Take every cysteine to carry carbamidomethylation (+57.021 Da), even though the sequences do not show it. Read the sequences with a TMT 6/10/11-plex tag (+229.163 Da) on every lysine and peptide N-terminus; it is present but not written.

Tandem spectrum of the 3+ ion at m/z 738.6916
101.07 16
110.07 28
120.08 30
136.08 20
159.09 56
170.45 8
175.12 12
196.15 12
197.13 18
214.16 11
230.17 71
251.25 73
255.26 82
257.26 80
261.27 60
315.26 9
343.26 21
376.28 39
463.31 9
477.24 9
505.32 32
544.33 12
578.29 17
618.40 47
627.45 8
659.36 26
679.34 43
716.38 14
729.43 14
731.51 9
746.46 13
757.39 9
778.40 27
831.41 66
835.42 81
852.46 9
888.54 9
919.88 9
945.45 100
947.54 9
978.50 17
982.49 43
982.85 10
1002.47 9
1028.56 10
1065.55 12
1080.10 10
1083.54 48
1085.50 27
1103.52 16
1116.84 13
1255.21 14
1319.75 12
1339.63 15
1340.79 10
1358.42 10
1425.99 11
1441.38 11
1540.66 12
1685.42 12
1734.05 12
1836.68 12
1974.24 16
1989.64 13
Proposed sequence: ISNDGDNWTFGVTTSAGSR, confident
Modifications: only the fixed ones
Formula: C91[13C]4H145N26[15N]O34
Explained intensity: 43%
Bond coverage: 14 of 18
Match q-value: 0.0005
Protein match: Uncharacterized protein (MGAL_10B036217, A0A8B6EYQ6)
Location: 47-65
Protein's organism: Mytilus galloprovincialis
Measured neutral mass: 2213.053 Da
Order not shown by the fragments: S2-N3, S15-S18
Peak annotations: y1 = 175.12; y5 = 477.24; y6 = 578.29; y7 = 679.34; y8 = 778.40; y9 = 835.42; y10 = 982.49; y11 = 1083.54; b1 = 343.26; b3 = 544.33; b4 = 659.36; b5 = 716.38; b6 = 831.41; b7 = 945.45; a1 = 315.26; imm(F) = 120.08; imm(W) = 159.09; intact tag = 230.17

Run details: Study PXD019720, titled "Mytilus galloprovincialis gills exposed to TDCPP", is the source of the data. Source species: Mytilus galloprovincialis. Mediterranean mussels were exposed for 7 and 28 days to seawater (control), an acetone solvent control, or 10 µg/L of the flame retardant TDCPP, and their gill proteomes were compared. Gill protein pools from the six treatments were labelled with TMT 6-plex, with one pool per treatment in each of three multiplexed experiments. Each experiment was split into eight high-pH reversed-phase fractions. The sample: run type: fraction series; material: gills; mixed conditions: control, solvent control (acetone) and TDCPP 10 µg/L at 7 and 28 days; extract: high pH reversed-phase peptide fraction; fraction: fraction 4. The protease used was trypsin. Acquisition was done on LTQ Orbitrap Elite.